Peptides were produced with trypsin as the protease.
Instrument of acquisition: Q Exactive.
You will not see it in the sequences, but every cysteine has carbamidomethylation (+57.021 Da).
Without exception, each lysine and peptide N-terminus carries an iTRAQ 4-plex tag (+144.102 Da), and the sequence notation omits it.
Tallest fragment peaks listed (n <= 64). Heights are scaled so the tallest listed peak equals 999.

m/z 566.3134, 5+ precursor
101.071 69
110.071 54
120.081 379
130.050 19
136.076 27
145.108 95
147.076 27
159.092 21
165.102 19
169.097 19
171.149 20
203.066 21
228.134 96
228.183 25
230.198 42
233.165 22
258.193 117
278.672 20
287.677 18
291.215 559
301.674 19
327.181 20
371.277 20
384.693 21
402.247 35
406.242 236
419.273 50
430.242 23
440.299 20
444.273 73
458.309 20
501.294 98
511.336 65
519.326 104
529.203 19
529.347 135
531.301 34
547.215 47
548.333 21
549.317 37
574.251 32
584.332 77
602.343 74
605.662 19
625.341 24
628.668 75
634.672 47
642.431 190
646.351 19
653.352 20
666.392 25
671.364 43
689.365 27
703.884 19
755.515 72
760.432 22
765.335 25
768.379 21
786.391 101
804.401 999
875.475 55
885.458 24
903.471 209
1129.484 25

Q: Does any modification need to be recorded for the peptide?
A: No, none.

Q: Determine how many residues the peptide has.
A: It contains 23 residues.

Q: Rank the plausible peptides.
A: LLSALLPAEHCGIHTGSLFFIDK - 99%

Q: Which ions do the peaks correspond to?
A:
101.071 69 ?
110.071 54 H immonium
120.081 379 F immonium
130.050 19 ?
136.076 27 ?
145.108 95 tag ion
147.076 27 ?
159.092 21 ?
165.102 19 ?
169.097 19 internal-PA
171.149 20 ?
203.066 21 ?
228.134 96 ?
228.183 25 ?
230.198 42 a1
233.165 22 ?
258.193 117 b1
278.672 20 ?
287.677 18 ?
291.215 559 y1
301.674 19 ?
327.181 20 ?
371.277 20 b2
384.693 21 ?
402.247 35 ?
406.242 236 y2
419.273 50 ?
430.242 23 ?
440.299 20 b3-H2O
444.273 73 ?
458.309 20 b3
501.294 98 ?
511.336 65 b4-H2O
519.326 104 y3
529.203 19 ?
529.347 135 b4
531.301 34 ?
547.215 47 ?
548.333 21 ?
549.317 37 ?
574.251 32 ?
584.332 77 ?
602.343 74 ?
605.662 19 b16+++
625.341 24 ?
628.668 75 ?
634.672 47 b17+++
642.431 190 b5
646.351 19 ?
653.352 20 ?
666.392 25 y4
671.364 43 ?
689.365 27 ?
703.884 19 b12++
755.515 72 b6
760.432 22 b13++
765.335 25 ?
768.379 21 ?
786.391 101 ?
804.401 999 ?
875.475 55 ?
885.458 24 ?
903.471 209 ?
1129.484 25 ?